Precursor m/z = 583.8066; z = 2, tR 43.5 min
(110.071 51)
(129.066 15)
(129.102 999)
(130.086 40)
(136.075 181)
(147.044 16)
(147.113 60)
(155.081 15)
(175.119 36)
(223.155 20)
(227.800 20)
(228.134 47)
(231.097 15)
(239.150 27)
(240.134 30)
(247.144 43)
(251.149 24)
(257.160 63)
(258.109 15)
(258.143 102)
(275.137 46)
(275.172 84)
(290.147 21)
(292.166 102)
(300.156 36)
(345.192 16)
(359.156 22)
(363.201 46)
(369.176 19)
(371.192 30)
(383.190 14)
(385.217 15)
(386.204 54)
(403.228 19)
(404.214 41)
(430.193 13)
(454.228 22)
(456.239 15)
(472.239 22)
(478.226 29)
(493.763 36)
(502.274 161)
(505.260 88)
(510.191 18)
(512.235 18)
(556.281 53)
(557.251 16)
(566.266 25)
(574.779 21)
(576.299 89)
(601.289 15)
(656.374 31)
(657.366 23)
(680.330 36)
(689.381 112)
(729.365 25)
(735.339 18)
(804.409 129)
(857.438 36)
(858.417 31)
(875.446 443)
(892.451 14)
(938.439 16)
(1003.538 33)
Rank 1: YKADLATEQK
How sure: secure
Close rivals: none close
Modified residues: none | Formula: C51H83N13O18 | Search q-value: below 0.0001 | Protein: Bystin (Bysl, O54825) | Location: 388-397 | Taxon: Mus musculus | Neutral mass: 1165.599 Da
Peak assignments:
129.102 y1-18
130.086 y1-17
136.075 immonium Y
147.113 y1
231.097 int. TE
257.160 y2-18
258.109 int. EQ
258.143 y2-17
275.137 b2-17
275.172 y2
292.166 b2
300.156 int. ADL
345.192 y6^2
359.156 int. TEQ
363.201 b3
371.192 int. ADLA
386.204 y3-18
404.214 y3
430.193 int. ATEQ
478.226 b4
493.763 y9-17^2
502.274 y9^2
505.260 y4
576.299 y5
689.381 y6
804.409 y7
857.438 y8-18
858.417 y8-17
875.446 y8
892.451 b8
1003.538 y9

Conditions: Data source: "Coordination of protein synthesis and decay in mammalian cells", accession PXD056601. The sample is from Mus musculus. enzyme=trypsin. The fragmentation method was HCD, and the measurements were made on Orbitrap Exploris 480.